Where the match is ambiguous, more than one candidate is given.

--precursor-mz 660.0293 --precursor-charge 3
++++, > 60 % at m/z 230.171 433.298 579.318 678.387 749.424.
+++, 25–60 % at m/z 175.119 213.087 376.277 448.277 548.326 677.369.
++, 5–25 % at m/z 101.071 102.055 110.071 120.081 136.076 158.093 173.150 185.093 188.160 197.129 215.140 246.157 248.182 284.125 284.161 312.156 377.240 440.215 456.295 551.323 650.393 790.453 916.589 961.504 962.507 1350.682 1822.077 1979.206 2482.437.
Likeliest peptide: (tmt)-FAMVAPDVQIEDGK(tmt)
Certainty: 99%
Modifications: a TMT 6/10/11-plex tag on the N-terminus and a TMT 6/10/11-plex tag on K14
Elemental formula: C83[13C]8H146N18[15N]2O26S
Share of listed intensity explained: 76%
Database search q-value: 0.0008
Precursor neutral mass: 1977.066 Da
Residues the ladder does not order: P6-D7, V8-Q9
Fragment matches: cleaved tag at 230.171, b5 at 749.424, b4 at 678.387, y2 at 433.298, b3 at 579.318, int. PD at 213.087, y3 at 548.326, b2 at 448.277, y4 at 677.369, y1 at 376.277, y5 at 790.453, imm F at 120.081, b7 at 961.504, int. PDV at 312.156, b1 at 377.240, imm Q at 101.071, int. PDVQ at 440.215, a4 at 650.393, int. APD at 284.125, int. PD-CO at 185.093, a3 at 551.323, imm E at 102.055

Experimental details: The specimen is from Homo sapiens. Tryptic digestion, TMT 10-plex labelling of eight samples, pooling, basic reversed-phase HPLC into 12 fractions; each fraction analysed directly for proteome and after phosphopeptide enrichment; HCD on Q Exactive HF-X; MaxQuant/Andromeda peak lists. Conditions of this sample: strain: iPSC line with NKX2-1 GFP and SFTPC tdTomato reporters; material: iPSC-derived alveolar epithelial type 2 cells; genotype: doxycycline-inducible KRAS G12D in AAVS1; extract: whole proteome; tmt mix: doxycycline vs vehicle. Proteins were subjected to digestion with trypsin. Acquisition was done on Q Exactive HF-X. Peaks come from MaxQuant's processed lists, in which most multiply charged fragments are given as 1+.